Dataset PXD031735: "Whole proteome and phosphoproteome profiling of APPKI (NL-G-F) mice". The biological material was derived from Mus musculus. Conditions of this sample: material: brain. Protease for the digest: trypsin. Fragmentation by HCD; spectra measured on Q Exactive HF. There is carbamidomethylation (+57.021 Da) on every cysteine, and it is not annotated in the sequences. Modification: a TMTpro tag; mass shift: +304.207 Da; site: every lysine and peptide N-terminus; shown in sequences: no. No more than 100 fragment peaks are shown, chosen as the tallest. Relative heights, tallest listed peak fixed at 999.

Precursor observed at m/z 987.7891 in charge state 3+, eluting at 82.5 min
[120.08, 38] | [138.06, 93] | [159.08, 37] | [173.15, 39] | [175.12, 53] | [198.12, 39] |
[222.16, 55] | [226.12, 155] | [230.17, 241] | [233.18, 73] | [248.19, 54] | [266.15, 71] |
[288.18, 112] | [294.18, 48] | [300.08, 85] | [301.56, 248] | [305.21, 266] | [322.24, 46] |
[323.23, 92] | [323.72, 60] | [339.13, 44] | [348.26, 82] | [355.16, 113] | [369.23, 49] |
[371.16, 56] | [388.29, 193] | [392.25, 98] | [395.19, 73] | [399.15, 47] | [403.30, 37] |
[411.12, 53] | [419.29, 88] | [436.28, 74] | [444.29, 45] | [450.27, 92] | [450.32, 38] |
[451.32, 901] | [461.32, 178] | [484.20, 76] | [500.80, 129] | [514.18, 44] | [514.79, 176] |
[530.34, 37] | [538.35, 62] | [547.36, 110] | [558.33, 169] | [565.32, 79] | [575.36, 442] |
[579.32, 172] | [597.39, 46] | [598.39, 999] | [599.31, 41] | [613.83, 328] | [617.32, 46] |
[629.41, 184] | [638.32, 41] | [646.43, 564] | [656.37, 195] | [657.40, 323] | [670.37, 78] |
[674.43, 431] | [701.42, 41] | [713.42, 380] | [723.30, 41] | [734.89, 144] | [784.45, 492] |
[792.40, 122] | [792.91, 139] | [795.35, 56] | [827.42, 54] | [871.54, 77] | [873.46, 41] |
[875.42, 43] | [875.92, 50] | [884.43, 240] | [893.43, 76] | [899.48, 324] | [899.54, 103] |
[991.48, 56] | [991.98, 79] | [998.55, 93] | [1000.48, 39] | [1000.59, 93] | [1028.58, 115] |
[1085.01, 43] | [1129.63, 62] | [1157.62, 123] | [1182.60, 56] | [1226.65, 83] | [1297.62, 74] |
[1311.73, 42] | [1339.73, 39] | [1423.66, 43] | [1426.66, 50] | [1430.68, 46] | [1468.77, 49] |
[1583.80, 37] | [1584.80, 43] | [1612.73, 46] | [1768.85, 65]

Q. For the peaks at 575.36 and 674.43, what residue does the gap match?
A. Subtraction gives 99.07, which matches the residue mass of valine (V) (99.07).

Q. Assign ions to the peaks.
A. 120.08 [immonium F] | 198.12 [int. PQ-CO] | 226.12 [int. PQ] | 288.18 [b2^2] | 305.21 [cleaved tag] | 355.16 [int. PQE] | 450.27 [b5^2] | 451.32 [y1] | 461.32 [b1] | 484.20 [int. PQEE] | 514.79 [b6^2] | 547.36 [a2] | 558.33 [b2-NH3] | 575.36 [b2] | 579.32 [b7^2] | 598.39 [y2] | 613.83 [b8-H3PO4^2] | 646.43 [a3] | 657.40 [b3-NH3] | 670.37 [b9-H3PO4^2] | 674.43 [b3] | 713.42 [y3] | 734.89 [b10-H3PO4^2] | 784.45 [y4] | 792.40 [b11-H3PO4^2] | 792.91 [b11-H3PO4^2+i] | 871.54 [a5] | 899.48 [y5] | 899.54 [b5] | 998.55 [y6] | 1000.59 [a6] | 1028.58 [b6] | 1129.63 [a7] | 1157.62 [b7] | 1182.60 [y8-H3PO4] | 1226.65 [b8-H3PO4] | 1297.62 [y9-H3PO4] | 1339.73 [b9-H3PO4] | 1426.66 [y10-H3PO4] | 1468.77 [b10-H3PO4] | 1583.80 [b11-H3PO4] | 1584.80 [b11-H3PO4+i]

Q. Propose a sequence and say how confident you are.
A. RNVPQEES[Phospho]LEDS[Phospho]DVDADFK
Confidence: 0.99